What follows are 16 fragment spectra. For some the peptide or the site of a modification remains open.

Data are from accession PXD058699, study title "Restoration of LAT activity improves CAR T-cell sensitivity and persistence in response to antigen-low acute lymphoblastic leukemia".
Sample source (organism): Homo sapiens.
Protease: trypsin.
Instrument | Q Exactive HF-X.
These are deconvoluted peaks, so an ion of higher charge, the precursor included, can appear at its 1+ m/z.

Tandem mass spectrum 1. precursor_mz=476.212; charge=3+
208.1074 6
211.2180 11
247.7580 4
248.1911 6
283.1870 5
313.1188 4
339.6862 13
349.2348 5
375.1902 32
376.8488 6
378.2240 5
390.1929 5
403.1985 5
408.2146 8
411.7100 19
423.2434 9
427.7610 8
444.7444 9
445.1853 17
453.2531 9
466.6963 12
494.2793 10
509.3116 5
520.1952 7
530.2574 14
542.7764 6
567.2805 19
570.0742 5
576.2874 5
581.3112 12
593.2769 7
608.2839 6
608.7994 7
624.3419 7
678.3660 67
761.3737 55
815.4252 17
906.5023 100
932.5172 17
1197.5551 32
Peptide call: ISS[+79.9663]PM[+15.9949]HPSAGGQR[+6.0201]
Chance of being right: 75%
Close rivals: IS[+79.9663]SPM[+15.9949]HPSAGGQR[+6.0201] 25%
Same sequence; the site is what is uncertain.
Neutral mass: 1425.614 Da
Matched peaks for the leading candidate:
mz,ion
423.2434,y4
494.2793,y5
581.3112,y6
678.3660,y7
339.6862,y7^2+
815.4252,y8
408.2146,y8^2+
530.2574,y10^2+
608.2839,y12-98^2+

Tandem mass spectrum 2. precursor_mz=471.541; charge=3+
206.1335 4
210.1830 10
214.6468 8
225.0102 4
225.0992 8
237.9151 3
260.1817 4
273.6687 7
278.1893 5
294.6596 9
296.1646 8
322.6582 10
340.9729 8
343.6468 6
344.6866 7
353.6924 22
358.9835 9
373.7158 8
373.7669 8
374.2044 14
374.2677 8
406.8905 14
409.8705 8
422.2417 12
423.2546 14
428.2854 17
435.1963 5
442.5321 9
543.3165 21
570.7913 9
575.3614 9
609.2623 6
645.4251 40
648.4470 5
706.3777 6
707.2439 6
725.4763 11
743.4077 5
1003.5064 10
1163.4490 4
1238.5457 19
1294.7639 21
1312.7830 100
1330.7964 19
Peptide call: SSHS[+79.9663]LDYDK[+4.0251]DR[+6.0201]
Chance of being right: 90%
Neutral mass: 1411.601 Da
Matched peaks:
mz,ion
296.1646,y2
428.2854,y3
214.6468,y3^2+
543.3165,y4
706.3777,y5
353.6924,y5^2+
1238.5457,y9
442.5321,y10^3+
707.2439,b6
206.1335,y3-17^2+
344.6866,y5-18^2+
1003.5064,y8-98
570.7913,y9-98^2+
609.2623,b6-98

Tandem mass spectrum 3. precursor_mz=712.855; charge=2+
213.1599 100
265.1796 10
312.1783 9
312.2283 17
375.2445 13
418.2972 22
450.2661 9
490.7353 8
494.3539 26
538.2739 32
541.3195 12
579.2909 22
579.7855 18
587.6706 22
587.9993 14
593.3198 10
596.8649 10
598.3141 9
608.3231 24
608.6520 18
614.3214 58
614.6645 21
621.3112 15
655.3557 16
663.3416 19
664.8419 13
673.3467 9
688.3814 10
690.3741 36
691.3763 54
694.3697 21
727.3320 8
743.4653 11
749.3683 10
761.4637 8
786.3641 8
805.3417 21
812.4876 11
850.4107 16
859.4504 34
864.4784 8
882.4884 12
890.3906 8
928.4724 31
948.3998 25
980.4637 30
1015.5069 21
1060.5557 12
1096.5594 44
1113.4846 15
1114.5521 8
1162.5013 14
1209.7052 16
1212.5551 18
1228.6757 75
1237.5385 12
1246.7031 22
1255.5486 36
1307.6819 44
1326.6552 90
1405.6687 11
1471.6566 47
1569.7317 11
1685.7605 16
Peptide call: LVVSS[+79.9663]PTS[+79.9663]PK[+4.0251]NK[+4.0251]
Chance of being right: 65%
Close rivals: LVVSS[+79.9663]PT[+79.9663]SPK[+4.0251]NK[+4.0251] 20%; LVVS[+79.9663]SPTS[+79.9663]PK[+4.0251]NK[+4.0251] 10%
Same sequence; the site is what is uncertain.
Neutral mass: 1423.695 Da
Matched peaks for the leading candidate:
mz,ion
265.1796,y2
494.3539,y4
859.4504,y7
1113.4846,y9
1212.5551,y10
213.1599,b2
312.2283,b3
928.4724,y8-98
1015.5069,y9-98

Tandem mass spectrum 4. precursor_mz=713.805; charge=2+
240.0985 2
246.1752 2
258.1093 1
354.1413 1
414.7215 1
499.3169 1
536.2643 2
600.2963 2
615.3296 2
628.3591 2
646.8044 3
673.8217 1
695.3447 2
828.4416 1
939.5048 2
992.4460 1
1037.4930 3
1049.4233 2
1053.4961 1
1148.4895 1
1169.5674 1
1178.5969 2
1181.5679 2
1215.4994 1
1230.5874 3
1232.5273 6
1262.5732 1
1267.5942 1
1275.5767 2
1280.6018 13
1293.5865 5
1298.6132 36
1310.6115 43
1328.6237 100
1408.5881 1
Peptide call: EQNEAEER[+6.0201]S[+79.9663]SR[+6.0201]
Chance of being right: 45%
Close rivals: EQNEAEER[+6.0201]SS[+79.9663]R[+6.0201] 45%
Same sequence; the site is what is uncertain.
Neutral mass: 1425.595 Da
Matched peaks for the leading candidate:
mz,ion
258.1093,b2
992.4460,b8
499.3169,y4-98
628.3591,y5-98
828.4416,y7-98
414.7215,y7-98^2+
536.2643,y9-98^2+
600.2963,y10-98^2+
240.0985,b2-18
354.1413,b3-18
1148.4895,b10-98

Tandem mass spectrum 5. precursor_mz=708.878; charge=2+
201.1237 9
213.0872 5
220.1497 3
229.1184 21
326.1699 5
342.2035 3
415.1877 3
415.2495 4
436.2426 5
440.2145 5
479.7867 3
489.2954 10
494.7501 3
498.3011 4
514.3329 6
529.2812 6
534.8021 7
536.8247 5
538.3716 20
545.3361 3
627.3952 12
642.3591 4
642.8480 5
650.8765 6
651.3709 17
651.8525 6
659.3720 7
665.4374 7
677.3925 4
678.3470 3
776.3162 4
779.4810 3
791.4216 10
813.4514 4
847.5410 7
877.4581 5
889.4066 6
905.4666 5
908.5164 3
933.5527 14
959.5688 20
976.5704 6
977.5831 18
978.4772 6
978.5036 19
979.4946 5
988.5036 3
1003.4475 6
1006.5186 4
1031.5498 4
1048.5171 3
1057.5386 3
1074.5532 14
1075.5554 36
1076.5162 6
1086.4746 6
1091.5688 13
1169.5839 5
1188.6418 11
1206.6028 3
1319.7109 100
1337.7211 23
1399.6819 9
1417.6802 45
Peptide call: LDIPTGTT[+79.9663]PQR[+6.0201]K[+4.0251]
Chance of being right: 80%
Close rivals: LDIPTGT[+79.9663]TPQR[+6.0201]K[+4.0251] 15%
Same sequence; the site is what is uncertain.
Neutral mass: 1415.741 Da
Matched peaks for the leading candidate:
mz,ion
538.3716,y4
877.4581,y7
978.5036,y8
1075.5554,y9
1188.6418,y10
229.1184,b2
342.2035,b3
779.4810,y7-98
977.5831,y9-98
1057.5386,y9-18
489.2954,y9-98^2+
529.2812,y9-18^2+
1006.5186,b10-98
201.1237,a2
326.1699,int(DIP)
979.4946,y8 isotope

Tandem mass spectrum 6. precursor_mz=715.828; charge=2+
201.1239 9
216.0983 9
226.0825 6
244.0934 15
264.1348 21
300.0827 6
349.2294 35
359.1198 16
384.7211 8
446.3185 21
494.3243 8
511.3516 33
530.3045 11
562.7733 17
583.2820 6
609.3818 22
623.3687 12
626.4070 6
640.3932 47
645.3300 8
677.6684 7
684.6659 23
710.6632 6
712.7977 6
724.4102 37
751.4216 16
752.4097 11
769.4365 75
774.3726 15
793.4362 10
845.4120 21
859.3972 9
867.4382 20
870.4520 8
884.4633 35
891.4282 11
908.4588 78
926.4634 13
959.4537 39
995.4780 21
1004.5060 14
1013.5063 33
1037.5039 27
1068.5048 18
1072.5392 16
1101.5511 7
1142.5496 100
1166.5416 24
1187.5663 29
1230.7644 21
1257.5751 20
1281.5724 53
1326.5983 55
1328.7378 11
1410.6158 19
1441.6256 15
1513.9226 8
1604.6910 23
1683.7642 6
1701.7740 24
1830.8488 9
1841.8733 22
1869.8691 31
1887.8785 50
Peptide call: NEDLNAEDVYSR[+6.0201]
Chance of being right: 90%
Neutral mass: 1429.641 Da
Matched peaks:
mz,ion
530.3045,y4
645.3300,y5
774.3726,y6
845.4120,y7
959.4537,y8
1072.5392,y9
1187.5663,y10
244.0934,b2
359.1198,b3
226.0825,b2-18
216.0983,a2

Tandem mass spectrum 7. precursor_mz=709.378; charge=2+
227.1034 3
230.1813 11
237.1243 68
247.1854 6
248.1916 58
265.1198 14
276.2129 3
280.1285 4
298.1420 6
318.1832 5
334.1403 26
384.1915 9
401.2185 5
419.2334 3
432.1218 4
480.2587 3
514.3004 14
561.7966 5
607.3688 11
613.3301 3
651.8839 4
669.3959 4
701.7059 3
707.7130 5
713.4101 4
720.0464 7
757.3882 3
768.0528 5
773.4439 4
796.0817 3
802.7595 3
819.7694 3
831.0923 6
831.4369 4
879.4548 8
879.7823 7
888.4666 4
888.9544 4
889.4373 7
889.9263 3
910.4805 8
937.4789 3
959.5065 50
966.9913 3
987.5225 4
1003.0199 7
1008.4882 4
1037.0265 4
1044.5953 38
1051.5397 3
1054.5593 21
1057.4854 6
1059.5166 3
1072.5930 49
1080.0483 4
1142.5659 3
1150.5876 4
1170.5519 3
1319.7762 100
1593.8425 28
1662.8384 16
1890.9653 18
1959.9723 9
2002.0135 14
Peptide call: R[+6.0201]IPYAPS[+79.9663]GEIPK[+4.0251]
Chance of being right: 90%
Neutral mass: 1416.741 Da
Matched peaks:
mz,ion
248.1916,y2
276.2129,b2
607.3688,b5
1057.4854,b9
230.1813,y2-18
713.4101,y7-98
773.4439,b7-98
959.5065,b9-98
480.2587,b9-98^2+
1072.5930,b10-98

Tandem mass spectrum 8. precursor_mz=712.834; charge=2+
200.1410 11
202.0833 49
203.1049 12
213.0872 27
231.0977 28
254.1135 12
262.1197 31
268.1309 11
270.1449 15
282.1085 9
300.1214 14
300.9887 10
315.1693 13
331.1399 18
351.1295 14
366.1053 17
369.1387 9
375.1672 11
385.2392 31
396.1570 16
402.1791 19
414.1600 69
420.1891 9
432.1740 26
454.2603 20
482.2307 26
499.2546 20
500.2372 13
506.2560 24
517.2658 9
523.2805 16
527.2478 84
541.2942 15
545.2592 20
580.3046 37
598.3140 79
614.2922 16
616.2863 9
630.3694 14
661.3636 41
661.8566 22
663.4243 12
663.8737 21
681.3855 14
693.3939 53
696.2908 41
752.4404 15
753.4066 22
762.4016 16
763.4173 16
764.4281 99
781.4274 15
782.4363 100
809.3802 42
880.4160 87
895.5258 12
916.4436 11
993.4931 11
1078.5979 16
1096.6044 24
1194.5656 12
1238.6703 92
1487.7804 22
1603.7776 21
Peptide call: ETSNIALGSS[+79.9663]FSK[+4.0251]
Chance of being right: 75%
Close rivals: ETSNIALGS[+79.9663]SFSK[+4.0251] 20%
Same sequence; the site is what is uncertain.
Neutral mass: 1423.653 Da
Matched peaks for the leading candidate:
mz,ion
385.2392,y3
696.2908,y6
809.3802,y7
880.4160,y8
993.4931,y9
1194.5656,y11
231.0977,b2
432.1740,b4
545.2592,b5
616.2863,b6
454.2603,y4-98
541.2942,y5-98
598.3140,y6-98
782.4363,y8-98
895.5258,y9-98
1096.6044,y11-98
213.0872,b2-18
300.1214,b3-18
414.1600,b4-18
527.2478,b5-18
203.1049,a2
517.2658,a5
202.0833,int(SN)
315.1693,int(SNI)

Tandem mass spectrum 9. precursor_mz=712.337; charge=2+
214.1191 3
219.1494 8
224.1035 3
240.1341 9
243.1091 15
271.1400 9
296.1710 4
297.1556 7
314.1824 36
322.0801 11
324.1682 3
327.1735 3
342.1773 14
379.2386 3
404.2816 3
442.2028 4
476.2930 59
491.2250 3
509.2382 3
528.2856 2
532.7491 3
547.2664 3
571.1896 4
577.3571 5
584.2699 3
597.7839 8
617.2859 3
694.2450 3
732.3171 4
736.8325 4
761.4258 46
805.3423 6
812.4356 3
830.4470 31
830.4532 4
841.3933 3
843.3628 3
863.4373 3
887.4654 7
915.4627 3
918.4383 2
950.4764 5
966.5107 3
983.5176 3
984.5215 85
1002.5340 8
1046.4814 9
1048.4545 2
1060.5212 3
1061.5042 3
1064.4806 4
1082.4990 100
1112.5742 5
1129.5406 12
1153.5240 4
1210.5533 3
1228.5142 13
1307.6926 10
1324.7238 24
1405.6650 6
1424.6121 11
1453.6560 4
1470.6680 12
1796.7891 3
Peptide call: GGVGAPGS[+79.9663]PSTPPTR[+6.0201]
Chance of being right: 99%
Neutral mass: 1422.659 Da
Matched peaks:
mz,ion
379.2386,y3
476.2930,y4
761.4258,y7
1082.4990,y10
1210.5533,y12
214.1191,b3
271.1400,b4
342.1773,b5
830.4470,y8-98
887.4654,y9-98
984.5215,y10-98
1064.4806,y10-18
532.7491,y10-18^2+
528.2856,y11-98^2+
1112.5742,y12-98
324.1682,b5-18
314.1824,a5
322.0801,int(PGS[+79.9663])

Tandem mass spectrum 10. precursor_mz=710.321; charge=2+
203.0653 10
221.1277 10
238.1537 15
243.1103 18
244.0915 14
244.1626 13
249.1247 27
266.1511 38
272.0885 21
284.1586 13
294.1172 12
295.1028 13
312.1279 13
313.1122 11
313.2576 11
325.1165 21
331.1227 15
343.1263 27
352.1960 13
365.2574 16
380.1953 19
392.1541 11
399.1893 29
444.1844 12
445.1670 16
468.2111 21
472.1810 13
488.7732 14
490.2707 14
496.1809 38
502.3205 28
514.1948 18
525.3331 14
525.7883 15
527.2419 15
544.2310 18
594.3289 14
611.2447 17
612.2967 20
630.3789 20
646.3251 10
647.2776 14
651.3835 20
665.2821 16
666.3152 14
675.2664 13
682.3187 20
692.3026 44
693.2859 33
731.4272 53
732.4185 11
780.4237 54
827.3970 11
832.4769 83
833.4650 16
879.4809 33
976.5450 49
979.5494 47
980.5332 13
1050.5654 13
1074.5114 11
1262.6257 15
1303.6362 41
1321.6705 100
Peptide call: S[+79.9663]SDAFTTQHALR[+6.0201]
Chance of being right: 60%
Close rivals: SS[+79.9663]DAFTTQHALR[+6.0201] 35%
Same sequence; the site is what is uncertain.
Neutral mass: 1418.627 Da
Matched peaks for the leading candidate:
mz,ion
365.2574,y3
502.3205,y4
630.3789,y5
731.4272,y6
832.4769,y7
979.5494,y8
490.2707,y8^2+
1050.5654,y9
525.7883,y9^2+
272.0885,b3-98
343.1263,b4-98
692.3026,b7-98
611.2447,b11-18^2+
732.4185,y6 isotope

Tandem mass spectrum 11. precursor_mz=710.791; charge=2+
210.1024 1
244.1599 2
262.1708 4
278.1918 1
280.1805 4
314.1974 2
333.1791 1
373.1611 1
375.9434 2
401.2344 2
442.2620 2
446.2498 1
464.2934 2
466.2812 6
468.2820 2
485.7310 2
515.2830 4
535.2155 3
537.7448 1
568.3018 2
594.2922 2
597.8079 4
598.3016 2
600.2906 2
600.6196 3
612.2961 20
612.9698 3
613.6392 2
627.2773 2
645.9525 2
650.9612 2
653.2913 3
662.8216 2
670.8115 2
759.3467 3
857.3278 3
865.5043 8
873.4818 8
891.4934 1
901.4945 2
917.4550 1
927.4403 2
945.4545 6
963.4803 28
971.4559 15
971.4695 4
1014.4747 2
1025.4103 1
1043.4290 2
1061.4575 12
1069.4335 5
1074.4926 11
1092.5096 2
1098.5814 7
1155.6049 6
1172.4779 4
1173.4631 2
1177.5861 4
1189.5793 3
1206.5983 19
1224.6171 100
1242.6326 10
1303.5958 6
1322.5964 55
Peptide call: S[+79.9663]GS[+79.9663]QGR[+6.0201]TDSVEK[+4.0251]
Chance of being right: 85%
Close rivals: S[+79.9663]GSQGR[+6.0201]T[+79.9663]DSVEK[+4.0251] 5%
Same sequence; the site is what is uncertain.
Neutral mass: 1419.567 Da
Matched peaks for the leading candidate:
mz,ion
280.1805,y2
466.2812,y4
901.4945,y8
515.2830,y9^2+
262.1708,y2-18
1098.5814,y10-98
1155.6049,y11-98
857.3278,b8-98
1043.4290,b10-98
1172.4779,b11-98
1173.4631,b11-98 isotope

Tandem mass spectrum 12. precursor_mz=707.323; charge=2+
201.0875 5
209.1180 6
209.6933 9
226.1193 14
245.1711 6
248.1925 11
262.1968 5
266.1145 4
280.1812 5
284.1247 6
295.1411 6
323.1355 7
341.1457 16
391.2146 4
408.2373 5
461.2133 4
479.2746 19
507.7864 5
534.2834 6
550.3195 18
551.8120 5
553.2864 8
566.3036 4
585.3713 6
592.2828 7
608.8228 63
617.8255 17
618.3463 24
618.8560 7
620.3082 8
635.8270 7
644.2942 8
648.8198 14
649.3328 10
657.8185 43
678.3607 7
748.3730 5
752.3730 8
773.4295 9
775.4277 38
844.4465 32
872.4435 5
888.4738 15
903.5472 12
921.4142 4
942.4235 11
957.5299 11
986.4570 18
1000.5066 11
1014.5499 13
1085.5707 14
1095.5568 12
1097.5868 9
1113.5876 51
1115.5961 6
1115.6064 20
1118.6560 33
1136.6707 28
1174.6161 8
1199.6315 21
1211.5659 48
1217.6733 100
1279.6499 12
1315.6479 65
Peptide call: AMPQDQVTQS[+79.9663]PK[+4.0251]
Chance of being right: 55%
Close rivals: AMPQDQVT[+79.9663]QSPK[+4.0251] 35%
Same sequence; the site is what is uncertain.
Neutral mass: 1412.631 Da
Matched peaks for the leading candidate:
mz,ion
248.1925,y2
644.2942,y5
986.4570,y8
1211.5659,y10
773.4295,y7-98
888.4738,y8-98
1113.5876,y10-98

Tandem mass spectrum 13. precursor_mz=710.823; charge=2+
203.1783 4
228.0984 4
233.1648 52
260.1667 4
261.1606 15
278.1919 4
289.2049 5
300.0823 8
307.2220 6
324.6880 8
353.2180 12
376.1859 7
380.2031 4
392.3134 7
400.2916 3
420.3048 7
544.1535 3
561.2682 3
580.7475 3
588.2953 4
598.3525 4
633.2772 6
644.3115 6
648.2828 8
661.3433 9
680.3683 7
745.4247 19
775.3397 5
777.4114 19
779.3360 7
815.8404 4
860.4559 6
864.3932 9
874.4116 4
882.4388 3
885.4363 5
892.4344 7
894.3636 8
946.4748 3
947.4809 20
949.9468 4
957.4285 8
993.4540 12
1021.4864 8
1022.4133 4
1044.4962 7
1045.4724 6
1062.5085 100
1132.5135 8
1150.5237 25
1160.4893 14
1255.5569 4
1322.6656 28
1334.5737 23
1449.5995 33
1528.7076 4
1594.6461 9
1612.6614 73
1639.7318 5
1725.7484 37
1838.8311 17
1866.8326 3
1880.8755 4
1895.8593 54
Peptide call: FIDSDFS[+79.9663]ESK[+4.0251]R[+6.0201]
Chance of being right: 70%
Close rivals: FIDSDFSES[+79.9663]K[+4.0251]R[+6.0201] 10%
Same sequence; the site is what is uncertain.
Neutral mass: 1419.631 Da
Matched peaks for the leading candidate:
mz,ion
400.2916,y3
1160.4893,y9
580.7475,y9^2+
261.1606,b2
376.1859,b3
598.3525,y5-98
745.4247,y6-98
860.4559,y7-98
947.4809,y8-98
1062.5085,y9-98
1255.5569,y10-18
588.2953,y10-98^2+
233.1648,a2

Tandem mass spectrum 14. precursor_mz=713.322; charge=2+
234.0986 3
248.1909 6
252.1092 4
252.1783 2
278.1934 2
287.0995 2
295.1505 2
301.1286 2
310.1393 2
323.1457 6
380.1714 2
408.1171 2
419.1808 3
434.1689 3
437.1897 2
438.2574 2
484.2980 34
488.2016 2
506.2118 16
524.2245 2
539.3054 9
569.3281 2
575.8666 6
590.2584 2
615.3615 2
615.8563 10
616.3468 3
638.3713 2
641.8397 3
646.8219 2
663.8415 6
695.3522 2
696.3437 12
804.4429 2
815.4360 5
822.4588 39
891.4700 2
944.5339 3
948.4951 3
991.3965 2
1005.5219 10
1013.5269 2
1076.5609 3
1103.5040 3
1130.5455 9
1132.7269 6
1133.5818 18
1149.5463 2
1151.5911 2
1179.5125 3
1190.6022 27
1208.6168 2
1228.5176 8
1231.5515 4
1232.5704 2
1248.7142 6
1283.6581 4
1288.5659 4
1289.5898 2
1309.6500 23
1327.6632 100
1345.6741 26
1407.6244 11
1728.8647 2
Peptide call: HGGAGGS[+79.9663]PSVTWAR[+6.0201]
Chance of being right: 98%
Neutral mass: 1424.629 Da
Matched peaks:
mz,ion
252.1783,y2
438.2574,y3
539.3054,y4
638.3713,y5
822.4588,y7
1103.5040,y10
1231.5515,y12
1288.5659,y13
252.1092,b3
323.1457,b4
380.1714,b5
437.1897,b6
804.4429,y7-18
891.4700,y8-98
948.4951,y9-98
1005.5219,y10-98
1076.5609,y11-98
1133.5818,y12-98
1190.6022,y13-98
234.0986,b3-18
419.1808,b6-18
506.2118,b7-98
295.1505,a4
1232.5704,y12 isotope
1289.5898,y13 isotope

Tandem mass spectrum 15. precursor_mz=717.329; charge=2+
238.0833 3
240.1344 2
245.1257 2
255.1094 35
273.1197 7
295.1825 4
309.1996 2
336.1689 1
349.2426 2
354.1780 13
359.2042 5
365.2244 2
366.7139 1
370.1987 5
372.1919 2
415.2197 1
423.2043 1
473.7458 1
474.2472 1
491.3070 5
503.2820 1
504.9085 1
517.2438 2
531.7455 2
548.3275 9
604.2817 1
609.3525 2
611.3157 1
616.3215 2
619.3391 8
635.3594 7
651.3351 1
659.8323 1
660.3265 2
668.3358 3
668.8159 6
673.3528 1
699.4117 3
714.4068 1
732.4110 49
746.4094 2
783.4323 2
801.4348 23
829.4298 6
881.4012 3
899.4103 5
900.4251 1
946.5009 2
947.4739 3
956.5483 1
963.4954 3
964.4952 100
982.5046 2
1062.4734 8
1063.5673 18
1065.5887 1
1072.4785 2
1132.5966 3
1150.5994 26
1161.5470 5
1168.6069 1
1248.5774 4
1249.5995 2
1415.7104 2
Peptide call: NASVYS[+79.9663]PSGPVNR[+6.0201]
Chance of being right: 99%
Neutral mass: 1432.643 Da
Matched peaks:
mz,ion
295.1825,y2
491.3070,y4
548.3275,y5
635.3594,y6
732.4110,y7
366.7139,y7^2+
899.4103,y8
1062.4734,y9
531.7455,y9^2+
1161.5470,y10
1248.5774,y11
273.1197,b3
372.1919,b4
714.4068,y7-18
801.4348,y8-98
881.4012,y8-18
964.4952,y9-98
1063.5673,y10-98
1150.5994,y11-98
611.3157,y12-98^2+
255.1094,b3-18
354.1780,b4-18
517.2438,b5-18
604.2817,b6-98
245.1257,a3
668.3358,precursor-98^2+
900.4251,y8 isotope
1249.5995,y11 isotope

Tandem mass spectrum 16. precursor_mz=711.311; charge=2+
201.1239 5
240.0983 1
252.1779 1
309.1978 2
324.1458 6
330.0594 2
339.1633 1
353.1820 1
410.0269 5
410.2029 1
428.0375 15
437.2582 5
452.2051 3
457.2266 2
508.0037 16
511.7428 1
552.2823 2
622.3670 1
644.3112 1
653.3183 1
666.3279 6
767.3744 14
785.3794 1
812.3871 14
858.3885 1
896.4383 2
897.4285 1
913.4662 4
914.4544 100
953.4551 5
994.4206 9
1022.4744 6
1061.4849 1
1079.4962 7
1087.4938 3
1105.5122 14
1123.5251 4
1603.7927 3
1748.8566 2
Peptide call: SLTS[+79.9663]WTNDQGAR[+6.0201]
Chance of being right: 95%
Neutral mass: 1420.607 Da
Matched peaks:
mz,ion
252.1779,y2
309.1978,y3
437.2582,y4
552.2823,y5
666.3279,y6
767.3744,y7
953.4551,y8
201.1239,b2
1022.4744,y9-98
511.7428,y9-98^2+
1123.5251,y10-98